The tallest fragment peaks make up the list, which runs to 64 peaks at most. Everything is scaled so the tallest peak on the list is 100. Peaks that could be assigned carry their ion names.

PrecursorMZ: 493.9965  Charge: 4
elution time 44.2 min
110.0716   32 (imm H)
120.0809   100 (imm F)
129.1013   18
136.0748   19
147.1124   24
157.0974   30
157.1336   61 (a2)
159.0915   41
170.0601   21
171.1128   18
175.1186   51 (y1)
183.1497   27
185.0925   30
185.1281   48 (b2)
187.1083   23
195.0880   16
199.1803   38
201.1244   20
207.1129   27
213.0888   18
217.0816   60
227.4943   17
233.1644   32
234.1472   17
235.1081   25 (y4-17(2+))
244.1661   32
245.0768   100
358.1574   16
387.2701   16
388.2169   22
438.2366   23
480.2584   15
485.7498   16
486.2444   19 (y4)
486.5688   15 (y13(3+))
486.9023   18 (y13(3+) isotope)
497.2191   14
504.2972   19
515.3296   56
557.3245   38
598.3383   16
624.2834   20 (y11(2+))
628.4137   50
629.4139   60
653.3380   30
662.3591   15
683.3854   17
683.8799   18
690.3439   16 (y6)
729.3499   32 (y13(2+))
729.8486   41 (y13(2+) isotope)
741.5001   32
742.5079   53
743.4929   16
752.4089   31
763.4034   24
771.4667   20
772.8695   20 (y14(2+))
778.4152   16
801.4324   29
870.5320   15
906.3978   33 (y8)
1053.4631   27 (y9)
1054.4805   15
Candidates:
1. LAFPSPIGHFSEGFSHSR [confident]
Intensity explained: 30%
Bond coverage: 9 of 17
Source protein: Sequestosome 1 (SQSTM1, A0A3Q1LVE4)
Neutral mass: 1971.957 Da

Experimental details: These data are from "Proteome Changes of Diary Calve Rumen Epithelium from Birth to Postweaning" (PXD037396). Organism of origin: Bos taurus. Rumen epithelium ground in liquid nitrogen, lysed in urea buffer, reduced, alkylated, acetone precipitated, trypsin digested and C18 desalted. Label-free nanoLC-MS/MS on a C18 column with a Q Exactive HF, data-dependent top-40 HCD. Sample conditions: strain: Holstein; material: rumen epithelium. The enzyme used for digestion was trypsin. Which instrument and fragmentation? Q Exactive HF and HCD.